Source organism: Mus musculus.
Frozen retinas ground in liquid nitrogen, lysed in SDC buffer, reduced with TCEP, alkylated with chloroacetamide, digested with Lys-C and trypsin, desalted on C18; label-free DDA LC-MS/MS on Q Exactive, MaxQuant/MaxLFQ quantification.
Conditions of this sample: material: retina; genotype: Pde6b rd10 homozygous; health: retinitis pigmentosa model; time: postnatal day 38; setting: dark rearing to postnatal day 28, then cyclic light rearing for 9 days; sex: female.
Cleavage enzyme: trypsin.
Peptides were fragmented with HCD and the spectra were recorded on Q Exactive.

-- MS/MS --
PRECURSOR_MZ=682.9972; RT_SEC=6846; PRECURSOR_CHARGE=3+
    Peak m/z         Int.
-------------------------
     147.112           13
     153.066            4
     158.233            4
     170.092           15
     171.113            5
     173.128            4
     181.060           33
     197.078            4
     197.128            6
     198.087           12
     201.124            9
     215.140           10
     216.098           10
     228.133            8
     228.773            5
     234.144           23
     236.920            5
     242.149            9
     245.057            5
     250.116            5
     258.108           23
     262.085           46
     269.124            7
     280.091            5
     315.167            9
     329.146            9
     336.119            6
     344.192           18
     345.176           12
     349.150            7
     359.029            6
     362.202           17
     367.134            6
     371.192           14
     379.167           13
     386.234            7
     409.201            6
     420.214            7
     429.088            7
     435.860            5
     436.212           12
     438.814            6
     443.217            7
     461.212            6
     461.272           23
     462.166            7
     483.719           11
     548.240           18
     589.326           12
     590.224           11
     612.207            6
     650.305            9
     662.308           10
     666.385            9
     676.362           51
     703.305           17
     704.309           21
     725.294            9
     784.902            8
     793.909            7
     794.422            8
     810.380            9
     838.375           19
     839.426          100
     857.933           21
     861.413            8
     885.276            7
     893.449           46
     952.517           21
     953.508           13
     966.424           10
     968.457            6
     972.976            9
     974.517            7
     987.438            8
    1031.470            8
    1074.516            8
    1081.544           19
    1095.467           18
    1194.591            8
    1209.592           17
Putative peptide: NM[+15.9949]AEQIIQEIYSQVQSK, carrying a sodium ion in place of a proton (+21.982 Da) at an undetermined site - 0.90
Species: Mus musculus
Observed mass: 2045.970 Da
Marked peaks: 147.11: y1 | 198.09: b2-CH4SO | 216.10: int(SQ) | 228.13: int(QV) | 234.14: y2 | 242.15: int(QI) | 245.06: b2-NH3 | 258.11: int(QE) | 262.09: b2 | 269.12: b3-CH4SO | 280.09: int(E[+21.9819]Q) | 315.17: int(SQV) | 344.19: y3-H2O | 345.18: y3-NH3 | 362.20: y3 | 371.19: int(IQE) | 420.21: y7++ | 461.27: y4 | 589.33: y5 | 612.21: b5 | 676.36: y6 | 725.29: b6 | 810.38: a7 | 838.38: b7 | 839.43: y7 | 857.93: y14++ | 893.45: y15++ | 952.52: y8 | 966.42: b8 | 1031.47: b9-CH4SO | 1081.54: y9 | 1095.47: b9 | 1209.59: y10